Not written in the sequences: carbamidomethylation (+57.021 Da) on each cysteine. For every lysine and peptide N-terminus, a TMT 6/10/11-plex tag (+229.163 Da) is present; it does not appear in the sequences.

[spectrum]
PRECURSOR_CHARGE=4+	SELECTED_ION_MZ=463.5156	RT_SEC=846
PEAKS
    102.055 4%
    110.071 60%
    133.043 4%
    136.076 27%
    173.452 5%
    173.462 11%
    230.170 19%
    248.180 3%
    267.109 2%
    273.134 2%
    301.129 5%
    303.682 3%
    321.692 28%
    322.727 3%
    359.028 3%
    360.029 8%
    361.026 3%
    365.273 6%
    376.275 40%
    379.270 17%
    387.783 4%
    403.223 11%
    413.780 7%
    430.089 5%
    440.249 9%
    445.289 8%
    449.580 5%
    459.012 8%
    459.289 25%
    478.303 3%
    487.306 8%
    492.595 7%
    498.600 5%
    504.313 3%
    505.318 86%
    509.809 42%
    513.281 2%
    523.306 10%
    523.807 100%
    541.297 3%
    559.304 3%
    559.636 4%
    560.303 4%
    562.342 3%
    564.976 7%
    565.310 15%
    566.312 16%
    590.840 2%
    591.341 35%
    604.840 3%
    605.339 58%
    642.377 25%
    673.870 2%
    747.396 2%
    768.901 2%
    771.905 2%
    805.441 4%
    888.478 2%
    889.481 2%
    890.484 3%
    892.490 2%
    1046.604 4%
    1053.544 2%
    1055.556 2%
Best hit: KGICEYHEK (99%)
Molecular formula: C74[13C]12H138N17[15N]3O22S
Theoretical neutral mass: 1850.0329 Da
Error: +0.2 ppm
Share of listed intensity explained: 69%
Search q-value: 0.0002
Source protein: Protein SGT1 homolog (SUGT1, Q9Y2Z0)
Taxon: Homo sapiens
Precursor neutral mass: 1850.033 Da
Order taken from the database: K1-G2
What each peak is: 523.81 b5 2+; 505.32 y2; 110.07 immonium H; 605.34 b6 2+; 376.28 y1; 321.69 y3 2+; 136.08 immonium Y; 642.38 y3; 459.29 b4 2+; 230.17 intact tag; 379.27 b3 2+; 403.22 y4 2+; 459.01 precursor-H2O 4+; 487.31 y2-H2O; 492.60 b8 3+; 449.58 b7 3+; 301.13 YH internal; 805.44 y4; 102.06 immonium E; 1046.60 b5; 133.04 immonium C(cam); 322.73 b2 2+; 673.87 b7 2+; 267.11 HE internal; 273.13 YH-CO internal

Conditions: The sample is from Homo sapiens. Conditions of this sample: material: sperm from semen; clinical group: normal. Proteins were cut into peptides with trypsin. Instrument and fragmentation method: Orbitrap Fusion, HCD.